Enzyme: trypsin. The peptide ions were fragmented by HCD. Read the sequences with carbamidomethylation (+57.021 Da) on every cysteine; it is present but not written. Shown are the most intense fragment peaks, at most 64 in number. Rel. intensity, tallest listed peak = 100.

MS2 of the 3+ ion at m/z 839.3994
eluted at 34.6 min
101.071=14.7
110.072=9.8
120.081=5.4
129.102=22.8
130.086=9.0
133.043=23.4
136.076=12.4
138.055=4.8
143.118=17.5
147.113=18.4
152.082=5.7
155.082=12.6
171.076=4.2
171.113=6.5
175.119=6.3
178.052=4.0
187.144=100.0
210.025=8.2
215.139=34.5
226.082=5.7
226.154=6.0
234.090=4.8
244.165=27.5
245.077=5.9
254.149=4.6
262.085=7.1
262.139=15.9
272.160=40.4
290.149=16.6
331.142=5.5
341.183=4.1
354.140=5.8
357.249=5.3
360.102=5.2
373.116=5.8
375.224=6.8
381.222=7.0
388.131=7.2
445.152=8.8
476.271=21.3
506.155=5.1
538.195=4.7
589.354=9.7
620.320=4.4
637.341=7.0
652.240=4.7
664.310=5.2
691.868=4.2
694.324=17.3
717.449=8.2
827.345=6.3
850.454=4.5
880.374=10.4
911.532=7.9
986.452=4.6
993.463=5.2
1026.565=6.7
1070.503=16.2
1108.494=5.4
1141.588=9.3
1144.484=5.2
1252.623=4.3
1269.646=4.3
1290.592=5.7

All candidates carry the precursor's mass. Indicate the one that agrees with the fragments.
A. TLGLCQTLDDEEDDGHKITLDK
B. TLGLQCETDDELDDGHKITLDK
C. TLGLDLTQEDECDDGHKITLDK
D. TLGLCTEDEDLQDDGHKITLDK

TLGLCTEDEDLQDDGHKITLDK, option D. Matches among the b and y ions: 12 for A, 11 for B, 11 for C and 14 for D.

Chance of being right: 99%
Identified fragments: 147.11 y1; 262.14 y2; 375.22 y3; 476.27 y4; 589.35 y5; 717.45 y6; 911.53 y8; 1026.57 y9; 1141.59 y10; 1269.65 y11; 691.87 y12^2; 986.45 y17^2; 215.14 b2; 272.16 b3; 129.10 y1-H2O; 130.09 y1-NH3; 1252.62 y11-NH3; 254.15 b3-H2O; 187.14 a2; 244.17 a3; 143.12 LG-CO internal; 171.11 LG internal; 234.09 CT-CO internal; 245.08 ED internal; 262.09 CT internal; 331.14 GLC internal; 360.10 DED internal; 506.16 CTED internal; 101.07 immonium Q; 110.07 immonium H; 133.04 immonium C(cam)